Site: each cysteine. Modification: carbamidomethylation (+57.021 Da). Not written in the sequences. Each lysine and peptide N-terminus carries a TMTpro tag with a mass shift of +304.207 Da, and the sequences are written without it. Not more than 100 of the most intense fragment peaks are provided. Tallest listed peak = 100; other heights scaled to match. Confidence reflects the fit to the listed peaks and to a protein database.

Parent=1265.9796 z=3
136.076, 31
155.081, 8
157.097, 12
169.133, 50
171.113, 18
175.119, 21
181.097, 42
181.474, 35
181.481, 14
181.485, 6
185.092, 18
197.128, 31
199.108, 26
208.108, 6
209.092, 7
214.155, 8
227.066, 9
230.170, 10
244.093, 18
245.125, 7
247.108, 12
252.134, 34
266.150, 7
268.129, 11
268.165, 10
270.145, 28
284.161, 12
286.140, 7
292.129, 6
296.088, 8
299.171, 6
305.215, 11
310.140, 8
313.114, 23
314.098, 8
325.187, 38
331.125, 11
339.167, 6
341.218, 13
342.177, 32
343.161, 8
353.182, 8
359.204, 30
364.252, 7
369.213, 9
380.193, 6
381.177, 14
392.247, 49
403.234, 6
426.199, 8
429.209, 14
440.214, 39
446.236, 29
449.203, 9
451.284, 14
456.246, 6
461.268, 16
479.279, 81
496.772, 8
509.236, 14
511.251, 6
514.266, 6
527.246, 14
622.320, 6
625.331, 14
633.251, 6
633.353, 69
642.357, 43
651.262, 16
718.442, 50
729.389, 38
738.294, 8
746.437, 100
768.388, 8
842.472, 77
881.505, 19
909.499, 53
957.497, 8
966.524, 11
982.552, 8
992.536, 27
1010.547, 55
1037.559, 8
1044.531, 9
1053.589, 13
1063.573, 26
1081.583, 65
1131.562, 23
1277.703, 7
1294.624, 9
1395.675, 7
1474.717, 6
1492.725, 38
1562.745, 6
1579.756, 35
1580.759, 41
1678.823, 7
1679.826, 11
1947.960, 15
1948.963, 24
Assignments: 175.119 (y1 +R), 359.204 (y3 +PS), 446.236 (y4 +S), 642.357 (y6 +PV), 729.389 (y7 +S), 842.472 (y8 +I), 957.497 (y9 +D), 1044.531 (y10 +S), 1131.562 (y11 +S), 1294.624 (y12 +Y), 1395.675 (y13 +T), 1492.725 (y14 +P), 1579.756 (y15 +S), 1678.823 (y16 +V), 1947.960 (y19 +PTA), 392.247 (b1 +S), 479.279 (b2 +S), 633.353 (b4 +PG), 746.437 (b5 +L), 909.499 (b6 +Y), 1010.547 (b7 +T), 1081.583 (b8 +A), 1277.703 (b10 +PV), 245.125 (y2-NH3), 342.177 (y3-NH3), 429.209 (y4-NH3), 625.331 (y6-NH3), 1474.717 (y14-H2O), 1562.745 (y15-NH3), 461.268 (b2-H2O), 992.536 (b7-H2O), 1063.573 (b8-H2O), 364.252 (a1), 451.284 (a2), 718.442 (a5), 881.505 (a6), 982.552 (a7), 1053.589 (a8), 155.081 (int(PG)), 157.097 (int(SP-CO)), 169.133 (int(PV-CO)), 171.113 (int(GL)), 181.097 (int(PT-H2O)), 185.092 (int(SP)), 197.128 (int(PV)), 199.108 (int(PT)), 244.093 (int(QD)), 252.134 (int(TAP-H2O)), 266.150 (int(VSP-H2O)), 268.129 (int(SPT-H2O)), 268.165 (int(PGL)), 270.145 (int(TAP)), 284.161 (int(VSP)), 286.140 (int(SPT)), 313.114 (int(QDS-H2O)), 325.187 (int(PVQ)), 331.125 (int(QDS)), 343.161 (int(VQD)), 369.213 (int(TAPV)), 440.214 (int(PVQD)), 449.203 (int(SPTY)), 456.246 (int(PTAVS)), 527.246 (int(PVQDS)), 651.262 (int(PTYSSD)), 136.076 (Imm-Y), 305.215 (tag ion), 1580.759 (y15 13C), 1679.826 (y16 13C), 1948.963 (y19 13C)
Likeliest peptide: SSPGLYTAPVQDSLQPTAVSPTYSSDISPVSPSR (0.99)
Intensity explained: 86%
Species: Mus musculus
Order not fixed by the main ion series: P3-G4, P9-V10, Q11-Q15, P16-A18, P29-V30, P32-S33

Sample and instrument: Organisms in this study: Homo sapiens and Mus musculus. Experimental condition: run type: fraction series; material: hippocampus; tmt channels: wild type and Crbn knockout mice (4 each); fraction: 7. The protease used was trypsin. Fragmentation was carried out by HCD, with Orbitrap Eclipse as the instrument.